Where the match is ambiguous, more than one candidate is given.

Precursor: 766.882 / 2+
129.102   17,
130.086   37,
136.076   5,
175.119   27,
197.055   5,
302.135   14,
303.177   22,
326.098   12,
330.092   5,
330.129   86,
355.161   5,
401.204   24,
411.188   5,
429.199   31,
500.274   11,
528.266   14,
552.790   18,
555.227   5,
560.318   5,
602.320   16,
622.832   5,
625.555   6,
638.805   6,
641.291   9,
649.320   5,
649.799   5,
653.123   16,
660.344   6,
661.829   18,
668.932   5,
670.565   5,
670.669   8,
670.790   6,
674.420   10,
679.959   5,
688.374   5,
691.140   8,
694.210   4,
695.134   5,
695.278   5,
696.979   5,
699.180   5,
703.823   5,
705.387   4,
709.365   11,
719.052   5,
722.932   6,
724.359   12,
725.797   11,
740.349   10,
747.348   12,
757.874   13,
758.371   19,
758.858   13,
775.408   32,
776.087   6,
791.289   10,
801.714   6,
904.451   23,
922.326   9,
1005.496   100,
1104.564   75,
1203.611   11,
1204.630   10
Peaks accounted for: y7 at 775.408 | y9 +MV at 1005.496 | y10 +V at 1104.564 | y10++ at 552.790 | y11++ +V at 602.320 | b3 +EEA at 330.129 | b4 +V at 429.199 | b5 +V at 528.266 | b7 +MV at 758.371 | y1-H2O at 129.102 | y1-NH3 at 130.086 | b4-H2O at 411.188 | b6-H2O at 641.291 | a3 at 302.135 | a4 at 401.204 | a5 at 500.274 | precursor-H2O++ at 757.874
Sequence: EEAVVMVEVNQSAK
Conf.: 0.70
Not ruled out: something else (0.30)

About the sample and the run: Species in the dataset: Homo sapiens and Mus musculus. Sample conditions: strain: hiPSC-derived induced neurons; material: induced neurons; time: 3 weeks; extract: postsynaptic density fraction. Cleavage enzyme: trypsin. The fragmentation method was HCD, and the measurements were made on Q Exactive.